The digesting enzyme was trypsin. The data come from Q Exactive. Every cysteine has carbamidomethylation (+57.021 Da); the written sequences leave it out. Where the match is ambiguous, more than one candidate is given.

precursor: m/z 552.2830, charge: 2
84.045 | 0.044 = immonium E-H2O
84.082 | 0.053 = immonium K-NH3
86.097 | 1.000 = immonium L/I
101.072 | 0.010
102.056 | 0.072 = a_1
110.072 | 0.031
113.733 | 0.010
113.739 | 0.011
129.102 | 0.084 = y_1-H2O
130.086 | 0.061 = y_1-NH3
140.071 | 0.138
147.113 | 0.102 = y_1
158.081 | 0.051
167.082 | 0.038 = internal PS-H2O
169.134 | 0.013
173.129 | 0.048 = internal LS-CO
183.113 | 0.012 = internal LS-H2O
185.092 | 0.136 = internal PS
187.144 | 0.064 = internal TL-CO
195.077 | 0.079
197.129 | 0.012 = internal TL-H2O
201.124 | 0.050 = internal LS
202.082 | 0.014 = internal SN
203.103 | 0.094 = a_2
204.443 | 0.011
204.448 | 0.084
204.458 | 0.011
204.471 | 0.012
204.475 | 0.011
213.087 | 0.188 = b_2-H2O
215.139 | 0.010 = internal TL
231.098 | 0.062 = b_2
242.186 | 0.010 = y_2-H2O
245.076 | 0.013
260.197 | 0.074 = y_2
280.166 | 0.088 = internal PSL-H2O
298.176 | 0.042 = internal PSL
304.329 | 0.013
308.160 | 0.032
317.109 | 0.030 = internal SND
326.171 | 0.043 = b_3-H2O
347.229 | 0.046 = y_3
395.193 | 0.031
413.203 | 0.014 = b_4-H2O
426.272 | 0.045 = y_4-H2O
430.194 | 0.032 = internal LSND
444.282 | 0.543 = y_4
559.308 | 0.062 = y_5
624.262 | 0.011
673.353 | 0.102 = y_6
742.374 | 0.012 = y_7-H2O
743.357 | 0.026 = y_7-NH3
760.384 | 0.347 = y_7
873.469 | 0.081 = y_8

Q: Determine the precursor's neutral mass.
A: Neutral mass = 2 × (m/z − 1.00728) = 1102.551 Da.

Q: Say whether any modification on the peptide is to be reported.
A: No.

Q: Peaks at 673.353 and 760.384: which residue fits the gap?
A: The difference is 87.031, which corresponds to serine (S), residue mass 87.032.

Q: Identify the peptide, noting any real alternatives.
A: ETLSNDPSLK
Reliability: 0.99

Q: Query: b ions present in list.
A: b2.